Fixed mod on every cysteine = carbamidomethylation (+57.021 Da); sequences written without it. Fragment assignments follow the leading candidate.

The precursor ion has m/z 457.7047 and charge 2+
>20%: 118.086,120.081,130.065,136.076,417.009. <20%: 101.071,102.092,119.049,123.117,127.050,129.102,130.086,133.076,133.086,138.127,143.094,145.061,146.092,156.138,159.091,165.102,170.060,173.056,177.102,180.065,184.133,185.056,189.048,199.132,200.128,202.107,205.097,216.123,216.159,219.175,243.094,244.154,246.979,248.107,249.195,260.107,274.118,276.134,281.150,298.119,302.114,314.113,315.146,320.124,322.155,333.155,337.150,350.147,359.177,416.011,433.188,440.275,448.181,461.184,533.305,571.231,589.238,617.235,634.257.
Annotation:
m/z 136.076: imm Y
m/z 120.081: imm F
m/z 118.086: y1
m/z 320.124: b3
m/z 276.134: int(FQ)
m/z 159.091: imm W
m/z 101.071: imm Q
m/z 281.150: y2
m/z 448.181: b4
m/z 634.257: b5
m/z 177.102: int(GF-28)
m/z 302.114: b3-18
m/z 145.061: a2
m/z 315.146: int(QW)
m/z 173.056: b2
m/z 333.155: int(GFQ)
m/z 205.097: int(GF)
m/z 617.235: b5-17
Peptide matches:
  DGFQWYV (confident)
Mods: none; Calculated mass: 913.3970 Da; Matched intensity: 54%; Backbone bonds with an ion: 5 of 6; Protein match: NADH dehydrogenase [ubiquinone] 1 alpha subcomplex subunit 13 (ndufa13, Q6PC49); Location: 138-144; Neutral mass: 913.395 Da; Residues the ladder does not order: D1-G2

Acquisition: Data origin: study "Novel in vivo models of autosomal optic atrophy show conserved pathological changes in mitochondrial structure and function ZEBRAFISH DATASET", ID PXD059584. Sample origin: Danio rerio. Proteolytic enzyme: trypsin. Note that the instrument was Q Exactive. Multiply charged fragments may be listed at their singly charged m/z, since the data were charge-deconvoluted.